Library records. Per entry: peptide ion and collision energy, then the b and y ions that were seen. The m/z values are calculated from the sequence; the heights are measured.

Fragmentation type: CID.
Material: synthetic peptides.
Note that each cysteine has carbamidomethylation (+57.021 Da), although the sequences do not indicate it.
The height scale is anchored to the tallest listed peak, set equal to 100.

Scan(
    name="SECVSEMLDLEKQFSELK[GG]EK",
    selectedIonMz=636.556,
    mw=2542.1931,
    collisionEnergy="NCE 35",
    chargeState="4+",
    ions=[(217.082,27,"b2+"),(276.155,10,"y2+"),(316.192,9,"y4++"),(332.178,1,"y7+++"),(374.865,2,"y8+++"),(377.113,18,"b3+"),(380.714,2,"y5++"),(417.563,3,"y9+++"),(424.230,8,"y6++"),(460.577,4,"y10+++"),(476.181,17,"b4+"),(497.764,17,"y7++"),(518.293,74,"y3+"),(536.614,13,"y12+++"),(561.793,6,"y8++"),(563.213,10,"b5+"),(574.309,31,"y13+++"),(617.989,73,"y14+++"),(625.841,29,"y9++"),(631.377,10,"y4+"),(661.003,7,"y15+++"),(690.362,100,"y10++"),(692.256,22,"b6+"),(711.318,9,"b12++"),(723.037,54,"y17+++"),(746.904,62,"y11++"),(760.420,43,"y5+"),(775.347,43,"b13++"),(799.703,26,"b19+++"),(804.417,85,"y12++"),(819.394,9,"y19+++"),(823.296,38,"b7+"),(847.452,32,"y6+"),(848.881,28,"b14++"),(860.959,49,"y13++"),(892.398,6,"b15++"),(926.480,17,"y14++"),(936.380,5,"b8+"),(956.919,15,"b16++"),(991.001,8,"y15++"),(994.520,6,"y7+"),(1013.461,9,"b17++"),(1034.517,44,"y16++"),(1051.407,9,"b9+"),(1084.051,1,"y17++"),(1122.579,2,"y8+"),(1164.491,1,"b10+"),(1293.534,1,"b11+"),(1421.629,2,"b12+")]
)

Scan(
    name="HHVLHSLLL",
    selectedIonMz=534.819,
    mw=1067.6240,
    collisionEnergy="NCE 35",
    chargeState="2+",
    ions=[(245.186,6,"y2+"),(275.125,5,"b2+"),(312.672,2,"b5++"),(356.188,11,"b6++"),(374.194,1,"b3+"),(412.730,46,"b7++"),(445.302,2,"y4+"),(466.290,11,"y8++"),(469.272,100,"b8++"),(487.278,4,"b4+"),(582.361,3,"y5+"),(624.336,6,"b5+"),(695.445,2,"y6+"),(711.369,2,"b6+"),(794.513,5,"y7+"),(824.453,9,"b7+"),(931.572,2,"y8+"),(937.537,1,"b8+")]
)

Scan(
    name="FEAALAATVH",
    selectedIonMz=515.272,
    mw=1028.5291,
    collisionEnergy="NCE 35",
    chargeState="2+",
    ions=[(156.077,8,"y1+"),(249.637,3,"y5++"),(255.145,3,"y2+"),(277.118,48,"b2+"),(306.179,1,"y6++"),(341.698,6,"y7++"),(348.155,26,"b3+"),(356.193,16,"y3+"),(377.216,1,"y8++"),(419.193,20,"b4+"),(427.230,32,"y4+"),(441.738,6,"y9++"),(498.267,84,"y5+"),(532.277,21,"b5+"),(603.314,21,"b6+"),(611.351,40,"y6+"),(674.351,12,"b7+"),(682.388,28,"y7+"),(753.425,100,"y8+"),(775.398,3,"b8+"),(874.467,5,"b9+"),(882.468,3,"y9+")]
)

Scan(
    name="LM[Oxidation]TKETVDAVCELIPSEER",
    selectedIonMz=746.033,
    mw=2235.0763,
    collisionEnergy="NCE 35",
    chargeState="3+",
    ions=[(304.162,1,"y2+"),(503.250,3,"b9++"),(520.236,2,"y4+"),(552.784,2,"b10++"),(566.769,4,"y9++"),(617.289,100,"y5+"),(619.312,4,"b5+"),(632.799,2,"b11++"),(651.822,3,"y11++"),(697.321,10,"b12++"),(709.335,3,"y12++"),(720.360,2,"b6+"),(730.373,20,"y6+"),(753.863,8,"b13++"),(810.405,58,"b14++"),(819.428,2,"b7+"),(843.457,6,"y7+"),(902.447,1,"b16++"),(934.455,1,"b8+"),(972.500,4,"y8+"),(988.486,1,"y17++"),(1005.492,3,"b9+"),(1104.561,4,"b10+"),(1132.530,4,"y9+")]
)

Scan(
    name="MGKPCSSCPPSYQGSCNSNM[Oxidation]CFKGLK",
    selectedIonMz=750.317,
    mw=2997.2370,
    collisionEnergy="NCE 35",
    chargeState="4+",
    ions=[(317.164,2,"b3+"),(414.217,2,"b4+"),(445.313,6,"y4+"),(454.675,10,"b8++"),(503.201,4,"b9++"),(550.765,4,"y9++"),(551.728,2,"b10++"),(574.248,4,"b5+"),(592.382,6,"y5+"),(595.244,4,"b11++"),(603.929,4,"y15+++"),(661.280,4,"b6+"),(665.290,4,"y17+++"),(676.775,12,"b12++"),(687.802,4,"y11++"),(697.641,100,"y18+++"),(731.318,10,"y12++"),(740.805,6,"b13++"),(759.829,12,"y13++"),(779.995,4,"y20+++"),(823.858,16,"y14++"),(894.701,18,"y23+++"),(905.389,18,"y15++"),(908.342,61,"b8+"),(937.399,4,"y24+++"),(948.906,14,"y16++"),(949.868,6,"b17++"),(951.384,2,"b25+++"),(956.406,12,"y25+++"),(997.432,53,"y17++"),(1013.491,2,"y8+"),(1045.958,86,"y18++"),(1125.974,4,"y19++")]
)

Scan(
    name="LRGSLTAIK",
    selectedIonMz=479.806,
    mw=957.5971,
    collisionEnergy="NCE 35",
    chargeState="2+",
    ions=[(147.113,15,"y1+"),(260.197,14,"y2+"),(270.192,4,"b2+"),(314.692,2,"b6++"),(327.214,8,"b3+"),(331.234,7,"y3+"),(350.211,7,"b7++"),(406.753,3,"b8++"),(414.246,4,"b4+"),(423.264,3,"y8++"),(432.282,4,"y4+"),(527.330,4,"b5+"),(545.366,2,"y5+"),(628.378,12,"b6+"),(632.398,5,"y6+"),(689.419,12,"y7+"),(699.415,100,"b7+"),(812.499,88,"b8+")]
)

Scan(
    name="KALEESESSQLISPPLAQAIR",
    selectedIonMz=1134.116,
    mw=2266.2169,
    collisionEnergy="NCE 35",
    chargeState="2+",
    ions=[(487.299,2,"y4+"),(558.336,5,"y5+"),(571.309,2,"b5+"),(658.341,2,"b6+"),(768.473,4,"y7+"),(787.383,4,"b7+"),(805.449,1,"y15++"),(848.965,3,"y16++"),(865.525,100,"y8+"),(874.415,5,"b8+"),(952.557,95,"y9+"),(954.999,4,"b18++"),(961.447,4,"b9+"),(1065.641,26,"y10+"),(1070.068,1,"y20++"),(1089.506,10,"b10+"),(1178.726,14,"y11+"),(1202.590,20,"b11+"),(1306.784,6,"y12+"),(1315.674,62,"b12+"),(1393.816,8,"y13+"),(1402.706,53,"b13+"),(1480.848,10,"y14+"),(1499.759,1,"b14+"),(1609.891,2,"y15+"),(1696.923,5,"y16+"),(1709.896,3,"b16+"),(1780.933,2,"b17+"),(1825.965,3,"y17+"),(1908.991,1,"b18+"),(1955.008,1,"y18+")]
)